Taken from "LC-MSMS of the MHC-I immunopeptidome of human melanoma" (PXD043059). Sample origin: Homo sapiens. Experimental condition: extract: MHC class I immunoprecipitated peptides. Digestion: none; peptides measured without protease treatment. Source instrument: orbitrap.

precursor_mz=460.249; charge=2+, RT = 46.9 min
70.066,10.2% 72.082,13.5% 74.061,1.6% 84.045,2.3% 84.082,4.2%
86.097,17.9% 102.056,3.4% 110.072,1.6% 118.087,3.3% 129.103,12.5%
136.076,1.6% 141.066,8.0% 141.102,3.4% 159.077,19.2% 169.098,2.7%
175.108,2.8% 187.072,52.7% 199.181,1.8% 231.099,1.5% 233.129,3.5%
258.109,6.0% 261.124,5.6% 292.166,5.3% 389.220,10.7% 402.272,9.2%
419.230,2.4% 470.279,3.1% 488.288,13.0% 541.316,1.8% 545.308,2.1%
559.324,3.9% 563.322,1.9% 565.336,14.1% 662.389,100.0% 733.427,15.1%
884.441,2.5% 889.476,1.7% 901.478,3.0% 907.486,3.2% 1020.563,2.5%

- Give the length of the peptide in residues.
  Residues: 9.

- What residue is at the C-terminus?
  Valine, symbol V.

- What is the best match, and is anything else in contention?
  GEAPYKVGV - 0.99

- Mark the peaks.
  70.066  imm(P)
72.082  imm(V)
84.045  imm(E-18)
84.082  imm(K-17)
102.056  imm(E)
118.087  y1
136.076  imm(Y)
141.102  int AP-28
159.077  a2
169.098  int AP
175.108  y2
187.072  b2
233.129  int PY-28
258.109  b3
261.124  int PY
292.166  int YK
389.220  int PYK
402.272  y4
488.288  int PYKV
545.308  int PYKVG
565.336  y5
662.389  y6
733.427  y7